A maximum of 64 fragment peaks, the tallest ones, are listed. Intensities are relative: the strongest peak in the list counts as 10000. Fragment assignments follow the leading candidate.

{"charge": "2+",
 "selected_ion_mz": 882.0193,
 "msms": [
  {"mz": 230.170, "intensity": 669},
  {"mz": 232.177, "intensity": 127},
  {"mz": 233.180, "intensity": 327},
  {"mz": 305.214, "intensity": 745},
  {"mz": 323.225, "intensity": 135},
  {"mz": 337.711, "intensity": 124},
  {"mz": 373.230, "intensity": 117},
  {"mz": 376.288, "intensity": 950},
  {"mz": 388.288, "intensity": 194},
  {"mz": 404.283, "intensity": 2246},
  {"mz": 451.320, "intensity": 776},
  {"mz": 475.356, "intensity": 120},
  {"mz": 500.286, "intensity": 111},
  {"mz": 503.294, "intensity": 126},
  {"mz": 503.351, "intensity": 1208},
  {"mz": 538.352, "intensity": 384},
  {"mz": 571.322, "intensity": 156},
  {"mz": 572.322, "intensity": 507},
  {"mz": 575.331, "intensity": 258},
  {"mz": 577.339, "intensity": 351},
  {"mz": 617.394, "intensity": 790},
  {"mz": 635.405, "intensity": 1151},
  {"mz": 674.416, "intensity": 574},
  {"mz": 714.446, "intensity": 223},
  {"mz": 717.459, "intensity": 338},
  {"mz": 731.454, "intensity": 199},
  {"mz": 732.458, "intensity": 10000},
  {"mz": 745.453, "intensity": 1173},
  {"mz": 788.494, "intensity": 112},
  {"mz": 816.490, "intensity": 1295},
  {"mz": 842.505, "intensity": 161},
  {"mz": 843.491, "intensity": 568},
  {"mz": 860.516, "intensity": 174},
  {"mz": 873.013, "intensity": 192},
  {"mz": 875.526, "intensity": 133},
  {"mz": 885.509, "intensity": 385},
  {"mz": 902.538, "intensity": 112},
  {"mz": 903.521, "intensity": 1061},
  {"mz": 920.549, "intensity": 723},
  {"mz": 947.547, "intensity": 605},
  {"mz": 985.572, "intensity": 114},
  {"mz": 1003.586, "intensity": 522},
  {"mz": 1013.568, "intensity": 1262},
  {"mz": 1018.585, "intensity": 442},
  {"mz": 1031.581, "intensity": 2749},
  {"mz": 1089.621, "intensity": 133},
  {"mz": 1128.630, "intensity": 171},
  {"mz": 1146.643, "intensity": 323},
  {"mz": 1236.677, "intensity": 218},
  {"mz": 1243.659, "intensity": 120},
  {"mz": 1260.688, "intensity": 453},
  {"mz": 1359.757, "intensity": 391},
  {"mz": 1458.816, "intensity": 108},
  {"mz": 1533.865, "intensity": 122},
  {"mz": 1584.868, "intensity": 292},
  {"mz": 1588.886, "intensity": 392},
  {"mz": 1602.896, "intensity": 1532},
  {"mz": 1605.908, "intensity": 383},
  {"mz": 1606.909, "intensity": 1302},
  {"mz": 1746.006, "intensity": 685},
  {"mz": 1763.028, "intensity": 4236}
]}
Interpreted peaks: y(1) +K(+304.21) at 451.320, y(2) +S at 538.352, y(3) +P at 635.405, y(4) +P at 732.458, y(5) +Q at 860.516, y(6) +S at 947.547, y(7) +A at 1018.585, y(8) +A at 1089.621, y(9) +G at 1146.643, y(10) +N at 1260.688, y(11) +V at 1359.757, b(1) +(+304.21)-V at 404.283, b(2) +V at 503.351, b(3) +N at 617.394, b(4) +G at 674.416, b(5) +A at 745.453, b(6) +A at 816.490, b(7) +S at 903.521, b(8) +Q at 1031.581, b(9) +P at 1128.630, y(4)-H2O at 714.446, y(5)-H2O at 842.505, y(5)-NH3 at 843.491, y(10)-NH3 at 1243.659, b(7)-H2O at 885.509, b(8)-H2O at 1013.568, a(1) at 376.288, a(2) at 475.356, a(5) at 717.459, a(6) at 788.494, a(7) at 875.526, a(8) at 1003.586, p-H2O++ at 873.013, p at 1763.028, tag ion at 305.214
Call: (+304.21)-VVNGAASQPPSK(+304.21), probability 0.99
Formula: C65[13C]14H133N17[15N]4O23
Theoretical neutral mass: 1762.0234 Da
Precursor error: +0.4 ppm
Explained intensity: 79%
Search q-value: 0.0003
From protein: Splicing factor 3B subunit 1 (SF3B1, A0A9F2R9Y6)
Location: 182-193
Species: Python bivittatus
Measured neutral mass: 1762.024 Da

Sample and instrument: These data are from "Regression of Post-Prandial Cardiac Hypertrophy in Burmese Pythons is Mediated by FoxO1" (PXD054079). Source organism: Python bivittatus. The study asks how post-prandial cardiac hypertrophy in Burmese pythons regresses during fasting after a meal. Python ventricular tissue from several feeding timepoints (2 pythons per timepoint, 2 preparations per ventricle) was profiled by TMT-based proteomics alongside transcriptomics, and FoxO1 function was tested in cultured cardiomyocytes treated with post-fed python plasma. Recorded for this sample: material: heart ventricle tissue; mixed: pooled feeding timepoints (TMT multiplex). The proteins had been digested by trypsin. Data were collected on Q Exactive HF-X. Note that fragments of known charge are reported as if singly charged.